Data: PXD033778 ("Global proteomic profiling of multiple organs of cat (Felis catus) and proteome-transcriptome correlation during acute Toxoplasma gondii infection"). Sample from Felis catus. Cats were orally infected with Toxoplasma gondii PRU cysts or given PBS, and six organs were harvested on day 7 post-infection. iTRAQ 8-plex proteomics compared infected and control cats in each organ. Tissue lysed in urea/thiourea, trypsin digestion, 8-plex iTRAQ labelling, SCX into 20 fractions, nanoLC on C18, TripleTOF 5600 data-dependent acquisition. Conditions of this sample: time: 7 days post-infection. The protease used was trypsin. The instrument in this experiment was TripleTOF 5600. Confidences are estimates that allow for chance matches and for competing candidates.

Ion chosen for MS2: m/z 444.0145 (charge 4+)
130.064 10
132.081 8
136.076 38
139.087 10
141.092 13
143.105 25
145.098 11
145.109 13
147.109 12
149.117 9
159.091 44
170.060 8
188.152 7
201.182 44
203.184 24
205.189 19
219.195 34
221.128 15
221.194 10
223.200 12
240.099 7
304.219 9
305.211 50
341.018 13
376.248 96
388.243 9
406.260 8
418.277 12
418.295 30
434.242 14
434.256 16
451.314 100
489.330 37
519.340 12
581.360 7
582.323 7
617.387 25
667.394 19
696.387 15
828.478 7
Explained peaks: y1 +K[+304.2054] at 451.314, y3 +SE at 667.394, b1 +[+304.2054]-A at 376.248, b2 +L at 489.330, b3 +Q at 617.387, b5-H2O at 828.478, intact tag at 305.211
Plausible peptides:
#1 [+304.2054]-ALQQTFLSEK[+304.2054] (confidence 0.99)
Chemical formula: C66[13C]14H133N19[15N]2O23
Backbone bonds with an ion: 5 of 9
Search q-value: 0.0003
From protein: Plectin (PYGM, A0ABI7VTX6)
Residues: 2876-2885
Order taken from the database: Q4-L7, S8-E9